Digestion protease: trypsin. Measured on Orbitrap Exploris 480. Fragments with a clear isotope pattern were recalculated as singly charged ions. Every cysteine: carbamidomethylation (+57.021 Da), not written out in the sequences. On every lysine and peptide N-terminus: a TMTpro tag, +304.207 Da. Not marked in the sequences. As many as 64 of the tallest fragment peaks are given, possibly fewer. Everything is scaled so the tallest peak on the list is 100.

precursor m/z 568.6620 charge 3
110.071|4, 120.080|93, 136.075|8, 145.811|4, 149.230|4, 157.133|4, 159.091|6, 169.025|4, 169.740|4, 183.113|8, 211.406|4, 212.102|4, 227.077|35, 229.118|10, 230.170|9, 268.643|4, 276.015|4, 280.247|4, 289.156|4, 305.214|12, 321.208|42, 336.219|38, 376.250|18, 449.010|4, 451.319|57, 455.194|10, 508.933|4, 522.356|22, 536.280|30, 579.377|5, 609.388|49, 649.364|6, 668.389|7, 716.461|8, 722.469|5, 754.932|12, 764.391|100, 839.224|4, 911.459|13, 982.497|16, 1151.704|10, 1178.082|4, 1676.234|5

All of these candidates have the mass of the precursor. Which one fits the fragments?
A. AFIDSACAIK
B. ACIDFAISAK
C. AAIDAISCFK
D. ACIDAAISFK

Pick B, ACIDFAISAK.

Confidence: 99%
Peak labels:
120.080,F immonium
229.118,int ID
305.214,cleaved tag
376.250,b1
451.319,y1
522.356,y2
536.280,b2
609.388,y3
649.364,b3
722.469,y4
764.391,b4
911.459,b5
982.497,b6